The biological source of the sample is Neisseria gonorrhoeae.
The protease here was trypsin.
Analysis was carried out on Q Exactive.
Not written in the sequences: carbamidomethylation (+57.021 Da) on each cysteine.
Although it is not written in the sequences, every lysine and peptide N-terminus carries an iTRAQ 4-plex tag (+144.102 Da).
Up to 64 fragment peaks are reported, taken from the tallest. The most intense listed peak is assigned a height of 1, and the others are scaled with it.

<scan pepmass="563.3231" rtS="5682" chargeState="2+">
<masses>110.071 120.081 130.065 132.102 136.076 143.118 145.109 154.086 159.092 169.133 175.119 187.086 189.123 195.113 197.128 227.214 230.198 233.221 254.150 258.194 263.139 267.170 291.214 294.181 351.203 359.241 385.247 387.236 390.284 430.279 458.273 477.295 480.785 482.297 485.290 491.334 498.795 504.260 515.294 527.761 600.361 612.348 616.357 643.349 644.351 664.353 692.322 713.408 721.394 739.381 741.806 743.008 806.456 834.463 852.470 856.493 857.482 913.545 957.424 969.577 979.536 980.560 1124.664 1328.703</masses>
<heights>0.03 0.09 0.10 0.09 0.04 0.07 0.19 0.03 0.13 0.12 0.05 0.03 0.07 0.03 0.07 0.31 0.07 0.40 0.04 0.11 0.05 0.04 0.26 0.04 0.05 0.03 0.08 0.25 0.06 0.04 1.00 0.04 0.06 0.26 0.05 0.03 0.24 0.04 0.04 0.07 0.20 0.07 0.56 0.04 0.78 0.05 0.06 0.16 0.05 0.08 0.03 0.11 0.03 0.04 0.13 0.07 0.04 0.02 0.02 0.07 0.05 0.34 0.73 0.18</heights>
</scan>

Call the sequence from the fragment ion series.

In neutral form, the 2+ precursor at m/z 563.3231 has a mass of 1124.632 Da.

y series (read from the C-terminus; start 19.018, water plus a proton):
y1 132.102: +113.084 = L/I
y2 189.123: +57.021 = G
y4 385.247: +196.124 = tentatively P + V, order unknown
y5 482.297: +97.050 = P
Intact peptide (MH+) less the final y ion: 643.34 = an unresolved gap

b ions, from the N-terminus, starting at a proton (1.007):
b1 258.194: +257.187 = L/I with the terminal +144.10
b2 387.236: +129.042 = E
b3 458.273: +71.037 = A
b4 644.351: +186.078 = W

Reading, N- to C-terminus: LEAWP<gap 196.124>GL (unresolved stretches are given as masses). Each L may be isoleucine.

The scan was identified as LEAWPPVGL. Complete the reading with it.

PV accounts for the 196.124 gap (calc. 196.121).
Calculated mass 1124.635 Da; observed 1124.632 Da.

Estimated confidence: 0.99
Fragment ions:
* 132.102 = y1+
* 189.123 = y2+
* 385.247 = y4+
* 482.297 = y5+
* 258.194 = b1+
* 387.236 = b2+
* 458.273 = b3+
* 644.351 = b4+
* 230.198 = a1+
* 359.241 = a2+
* 430.279 = a3+
* 616.357 = a4+
* 254.150 = int PVG
* 294.181 = int PPV
* 351.203 = int PPVG
* 159.092 = imm. W
* 145.109 = whole tag